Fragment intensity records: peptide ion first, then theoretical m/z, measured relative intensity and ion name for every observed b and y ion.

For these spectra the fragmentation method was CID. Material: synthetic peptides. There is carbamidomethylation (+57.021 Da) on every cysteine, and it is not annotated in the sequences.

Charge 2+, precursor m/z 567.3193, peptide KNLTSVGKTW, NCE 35
1005.536 : 503 = y9
929.541 : 124 = b9
891.493 : 187 = y8
828.494 : 999 = b8
778.409 : 273 = y7
700.399 : 124 = b7
677.362 : 233 = y6
643.377 : 266 = b6
590.330 : 107 = y5
544.309 : 107 = b5
503.272 : 10 = y9^2+
491.261 : 284 = y4
465.274 : 510 = b9^2+
457.277 : 93 = b4
446.250 : 6 = y8^2+
434.240 : 340 = y3
414.751 : 28 = b8^2+
356.229 : 62 = b3
339.184 : 67 = y6^2+
322.192 : 11 = b6^2+
306.145 : 476 = y2
295.668 : 6 = y5^2+
243.145 : 56 = b2
205.097 : 173 = y1

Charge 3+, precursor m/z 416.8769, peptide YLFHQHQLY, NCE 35
954.458 : 3 = b7
826.399 : 11 = b6
825.400 : 3 = y6
689.341 : 7 = b5
688.341 : 17 = y5
561.282 : 11 = b4
560.283 : 28 = y4
543.280 : 350 = y8^2+
534.275 : 693 = b8^2+
486.738 : 999 = y7^2+
477.733 : 355 = b7^2+
424.223 : 7 = b3
423.224 : 8 = y3
345.174 : 14 = b5^2+
295.165 : 58 = y2
281.145 : 25 = b4^2+
277.155 : 149 = b2
182.081 : 260 = y1

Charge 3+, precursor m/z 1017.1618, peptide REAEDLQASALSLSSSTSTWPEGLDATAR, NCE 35
1934.930 : 10 = b19
1865.888 : 4 = y18
1833.882 : 2 = b18
1778.856 : 3 = y17
1746.850 : 5 = b17
1665.771 : 17 = y16
1645.803 : 7 = b16
1578.740 : 16 = y15
1558.771 : 9 = b15
1491.707 : 23 = y14
1471.739 : 8 = b14
1447.188 : 2 = y28^2+
1438.183 : 39 = b28^2+
1404.675 : 41 = y13
1402.665 : 55 = b27^2+
1384.707 : 28 = b13
1382.667 : 2 = y27^2+
1316.622 : 52 = b25^2+
1303.628 : 90 = y12
1282.627 : 3 = y25^2+
1271.623 : 15 = b12
1259.109 : 106 = b24^2+
1216.596 : 122 = y11
1202.567 : 17 = b23^2+
1184.591 : 40 = b11
1174.056 : 68 = b22^2+
1168.572 : 8 = y23^2+
1115.548 : 252 = y10
1109.535 : 12 = b21^2+
1104.543 : 8 = y22^2+
1071.506 : 24 = b10
1069.024 : 9 = y21^2+
1061.008 : 589 = b20^2+
1025.508 : 17 = y20^2+
1000.469 : 19 = b9
989.989 : 15 = y19^2+
967.969 : 165 = b19^2+
933.447 : 17 = y18^2+
929.469 : 999 = y9
917.445 : 44 = b18^2+
913.437 : 23 = b8
889.931 : 9 = y17^2+
873.929 : 33 = b17^2+
842.400 : 32 = b7
833.389 : 18 = y16^2+
832.416 : 18 = y8
823.405 : 16 = b16^2+
789.873 : 8 = y15^2+
779.889 : 20 = b15^2+
746.357 : 7 = y14^2+
736.373 : 31 = b14^2+
714.342 : 18 = b6
703.373 : 60 = y7
692.857 : 6 = b13^2+
652.318 : 4 = y12^2+
646.352 : 10 = y6
636.315 : 18 = b12^2+
601.258 : 14 = b5
592.799 : 11 = b11^2+
558.278 : 24 = y10^2+
536.257 : 5 = b10^2+
533.268 : 48 = y5
500.738 : 3 = b9^2+
486.231 : 11 = b4
465.238 : 11 = y9^2+
457.222 : 2 = b8^2+
421.704 : 2 = b7^2+
418.241 : 19 = y4
416.712 : 1 = y8^2+
357.188 : 6 = b3
352.190 : 1 = y7^2+
347.204 : 9 = y3
301.132 : 1 = b5^2+